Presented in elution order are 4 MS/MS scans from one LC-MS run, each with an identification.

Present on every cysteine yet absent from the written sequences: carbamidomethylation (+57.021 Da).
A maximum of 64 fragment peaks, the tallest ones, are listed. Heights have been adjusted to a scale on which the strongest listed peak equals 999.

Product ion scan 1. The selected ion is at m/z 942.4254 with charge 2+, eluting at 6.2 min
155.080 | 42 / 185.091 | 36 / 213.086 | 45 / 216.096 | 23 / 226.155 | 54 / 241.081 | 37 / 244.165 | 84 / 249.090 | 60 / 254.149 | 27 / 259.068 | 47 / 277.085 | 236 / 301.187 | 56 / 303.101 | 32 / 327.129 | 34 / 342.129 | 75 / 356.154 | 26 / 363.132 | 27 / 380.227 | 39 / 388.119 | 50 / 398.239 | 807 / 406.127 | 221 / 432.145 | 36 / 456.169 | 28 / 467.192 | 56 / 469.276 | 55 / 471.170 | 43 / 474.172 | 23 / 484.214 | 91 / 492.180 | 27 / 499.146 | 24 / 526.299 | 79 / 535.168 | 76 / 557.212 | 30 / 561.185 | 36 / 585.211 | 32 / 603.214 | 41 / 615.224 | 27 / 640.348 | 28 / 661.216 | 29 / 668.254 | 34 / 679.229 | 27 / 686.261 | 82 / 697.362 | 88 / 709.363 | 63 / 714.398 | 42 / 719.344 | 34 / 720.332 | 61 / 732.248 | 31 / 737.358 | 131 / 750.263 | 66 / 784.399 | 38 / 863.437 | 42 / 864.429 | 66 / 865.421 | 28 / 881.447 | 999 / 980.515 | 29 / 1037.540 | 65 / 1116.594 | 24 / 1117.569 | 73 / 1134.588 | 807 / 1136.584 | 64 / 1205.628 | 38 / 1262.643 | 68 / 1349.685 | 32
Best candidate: M[Oxidation]EEESGAPGVPSGNGAPGPK
Est. probability: 99%
Modifications: oxidation on M1
Molecular formula: C77H122N22O31S
Error: -0.2 ppm
Cleavages seen: 17 of 19
Labelled peaks: 881.447 y10; 398.239 y4; 1134.588 y13; 277.085 b2; 406.127 b3; 484.214 int PSGNGA; 697.362 y8; 244.165 y2; 686.261 b7-CH4SO; 526.299 y6; 535.168 b4; 342.129 b3-CH4SO; 1117.569 y13-NH3; 1262.643 y15; 750.263 b7; 864.429 y10-NH3; 1037.540 y12; 249.090 a2; 301.187 y3; 469.276 y5; 226.155 y2-H2O; 388.119 b3-H2O; 213.086 b2-CH4SO; 471.170 b4-CH4SO; 863.437 y10-H2O; 155.080 int PG; 380.227 y4-H2O; 1205.628 y14; 784.399 y9; 185.091 int PS; 1349.685 y16; 732.248 b7-H2O; 661.216 b6-H2O; 980.515 y11; 640.348 y7; 615.224 b6-CH4SO; 679.229 b6; 254.149 int PGV; 356.154 int PSGN; 216.096 int SGA

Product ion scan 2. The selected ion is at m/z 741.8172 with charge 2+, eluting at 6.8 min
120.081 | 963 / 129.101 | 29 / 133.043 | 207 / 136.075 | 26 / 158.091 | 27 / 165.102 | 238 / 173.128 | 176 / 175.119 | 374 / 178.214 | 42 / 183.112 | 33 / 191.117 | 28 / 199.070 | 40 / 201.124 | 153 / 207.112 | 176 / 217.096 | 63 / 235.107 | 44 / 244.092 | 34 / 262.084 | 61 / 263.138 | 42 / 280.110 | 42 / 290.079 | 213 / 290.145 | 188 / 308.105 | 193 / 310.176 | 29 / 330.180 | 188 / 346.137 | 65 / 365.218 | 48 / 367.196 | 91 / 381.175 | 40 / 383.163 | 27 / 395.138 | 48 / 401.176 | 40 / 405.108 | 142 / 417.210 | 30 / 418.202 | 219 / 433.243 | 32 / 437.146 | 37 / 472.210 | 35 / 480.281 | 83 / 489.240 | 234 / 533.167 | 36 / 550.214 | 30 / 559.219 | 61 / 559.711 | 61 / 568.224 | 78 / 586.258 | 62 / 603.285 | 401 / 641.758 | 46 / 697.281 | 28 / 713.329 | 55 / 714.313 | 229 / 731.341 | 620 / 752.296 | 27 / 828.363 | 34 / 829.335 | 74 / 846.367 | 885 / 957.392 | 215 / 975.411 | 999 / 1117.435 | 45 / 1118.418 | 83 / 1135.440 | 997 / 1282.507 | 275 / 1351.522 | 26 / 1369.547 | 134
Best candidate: LSFCEDQNAQDR
Est. probability: 99%
Modifications: only the fixed ones
Molecular formula: C59H91N19O24S
Error: -0.4 ppm
Cleavages seen: 11 of 11
Labelled peaks: 975.411 y8; 1135.440 y9; 120.081 immonium F; 846.367 y7; 731.341 y6; 603.285 y5; 175.119 y1; 1282.507 y10; 489.240 y4; 714.313 y6-NH3; 418.202 y3; 957.392 y8-H2O; 290.079 int CE; 133.043 immonium C(cam); 308.105 int FC; 290.145 y2; 330.180 b3-H2O; 207.112 int SF-CO; 173.128 a2; 201.124 b2; 405.108 int CED; 1369.547 y11; 1118.418 y9-NH3; 568.224 y9 2+; 829.335 y7-NH3; 217.096 int SF-H2O; 586.258 y5-NH3; 262.084 int CE-CO; 559.711 y9-NH3 2+; 559.219 y9-H2O 2+; 713.329 y6-H2O; 395.138 int SFC; 641.758 y10 2+; 1117.435 y9-H2O; 235.107 int SF; 280.110 int FC-CO; 401.176 y3-NH3; 437.146 int FCE; 533.167 int CEDQ; 472.210 y4-NH3; 244.092 int DQ; 828.363 y7-H2O; 183.112 b2-H2O; 158.091 y1-NH3; 752.296 b6; 1351.522 y11-H2O

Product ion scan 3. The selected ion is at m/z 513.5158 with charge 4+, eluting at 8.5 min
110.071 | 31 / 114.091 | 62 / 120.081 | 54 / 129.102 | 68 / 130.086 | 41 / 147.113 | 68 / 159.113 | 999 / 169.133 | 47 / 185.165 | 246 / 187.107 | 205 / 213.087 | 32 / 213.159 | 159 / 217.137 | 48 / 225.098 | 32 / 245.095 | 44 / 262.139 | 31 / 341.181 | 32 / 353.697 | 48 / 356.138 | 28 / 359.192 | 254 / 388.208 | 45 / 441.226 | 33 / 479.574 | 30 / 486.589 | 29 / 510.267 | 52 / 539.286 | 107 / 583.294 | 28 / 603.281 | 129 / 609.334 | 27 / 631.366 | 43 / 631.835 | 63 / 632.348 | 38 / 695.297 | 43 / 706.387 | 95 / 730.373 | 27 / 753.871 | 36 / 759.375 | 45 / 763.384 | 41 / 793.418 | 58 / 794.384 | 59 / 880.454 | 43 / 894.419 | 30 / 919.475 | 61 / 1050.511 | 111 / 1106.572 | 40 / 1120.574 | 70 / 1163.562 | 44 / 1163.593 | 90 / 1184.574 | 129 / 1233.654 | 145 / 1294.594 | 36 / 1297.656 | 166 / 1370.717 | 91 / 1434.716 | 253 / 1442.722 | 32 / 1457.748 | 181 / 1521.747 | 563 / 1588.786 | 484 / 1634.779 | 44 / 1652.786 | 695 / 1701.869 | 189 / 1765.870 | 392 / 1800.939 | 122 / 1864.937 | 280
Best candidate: SVVLMSHLGRPDGVPM[Oxidation]PDK
Est. probability: 99%
Modifications: oxidation on M16
Molecular formula: C88H147N25O27S2
Error: +0.1 ppm
Cleavages seen: 12 of 18
Labelled peaks: 159.113 a2; 1652.786 y15; 1521.747 y14; 1588.786 y15-CH4SO; 1765.870 y16; 1864.937 y17; 359.192 y3; 1434.716 y13; 185.165 int VL-CO; 187.107 b2; 1701.869 y16-CH4SO; 1457.748 y14-CH4SO; 1297.656 y12; 213.159 int VL; 1233.654 y12-CH4SO; 603.281 y5; 1184.574 y11; 1800.939 y17-CH4SO; 539.286 y5-CH4SO; 1370.717 y13-CH4SO; 1120.574 y11-CH4SO; 129.102 y1-H2O; 147.113 y1; 759.375 y7; 245.095 int PM[Oxidation]; 1634.779 y15-H2O; 130.086 y1-NH3; 213.087 int PD; 225.098 int SH; 341.181 y3-H2O; 110.071 immonium H; 262.139 y2; 356.138 int MSH

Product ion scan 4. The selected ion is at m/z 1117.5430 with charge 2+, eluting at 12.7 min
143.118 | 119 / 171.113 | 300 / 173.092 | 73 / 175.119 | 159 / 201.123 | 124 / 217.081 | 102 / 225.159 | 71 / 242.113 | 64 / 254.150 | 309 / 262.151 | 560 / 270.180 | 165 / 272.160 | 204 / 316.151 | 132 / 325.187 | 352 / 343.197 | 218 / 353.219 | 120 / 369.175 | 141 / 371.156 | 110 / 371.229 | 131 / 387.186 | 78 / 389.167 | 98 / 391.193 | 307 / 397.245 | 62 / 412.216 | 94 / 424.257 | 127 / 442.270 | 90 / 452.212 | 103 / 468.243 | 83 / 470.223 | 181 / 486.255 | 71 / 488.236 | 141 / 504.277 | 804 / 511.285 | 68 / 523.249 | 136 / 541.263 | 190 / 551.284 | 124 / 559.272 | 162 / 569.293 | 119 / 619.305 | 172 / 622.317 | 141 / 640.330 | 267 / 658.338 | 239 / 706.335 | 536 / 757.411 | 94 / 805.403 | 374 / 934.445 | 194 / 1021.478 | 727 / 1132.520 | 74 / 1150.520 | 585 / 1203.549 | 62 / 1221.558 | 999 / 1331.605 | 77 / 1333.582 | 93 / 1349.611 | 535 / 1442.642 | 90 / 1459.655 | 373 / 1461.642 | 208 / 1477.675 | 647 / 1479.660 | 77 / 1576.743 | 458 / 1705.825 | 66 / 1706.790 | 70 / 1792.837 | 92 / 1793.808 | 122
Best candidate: VAVTASEVQQAESEVSDIESR
Est. probability: 99%
Modifications: none
Molecular formula: C91H152N26O39
Error: +0.2 ppm
Cleavages seen: 18 of 20
Labelled peaks: 1221.558 y11; 504.277 y4; 1021.478 y9; 1477.675 y13; 1150.520 y10; 262.151 y2; 706.335 y6; 1349.611 y12; 1576.743 y14; 805.403 y7; 1459.655 y13-H2O; 254.150 int AVT-H2O; 391.193 y3; 171.113 b2; 640.330 b7-H2O; 658.338 b7; 343.197 int AVTA; 272.160 int AVT; 934.445 y8; 619.305 y5; 270.180 b3; 175.119 y1; 316.151 int SEV; 371.229 b4; 424.257 b5-H2O; 201.123 int VT; 353.219 b4-H2O; 143.118 a2; 217.081 int SE; 389.167 int TASE; 757.411 b8; 442.270 b5; 387.186 int ASEV; 1331.605 y12-H2O; 1132.520 y10-H2O; 173.092 int TA; 511.285 b6-H2O; 1203.549 y11-H2O

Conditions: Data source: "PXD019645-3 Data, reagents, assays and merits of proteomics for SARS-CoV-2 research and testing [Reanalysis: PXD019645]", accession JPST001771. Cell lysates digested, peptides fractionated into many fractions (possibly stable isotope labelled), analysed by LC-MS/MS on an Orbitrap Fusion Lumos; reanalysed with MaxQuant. The protease used was trypsin. Source instrument: Orbitrap Fusion Lumos.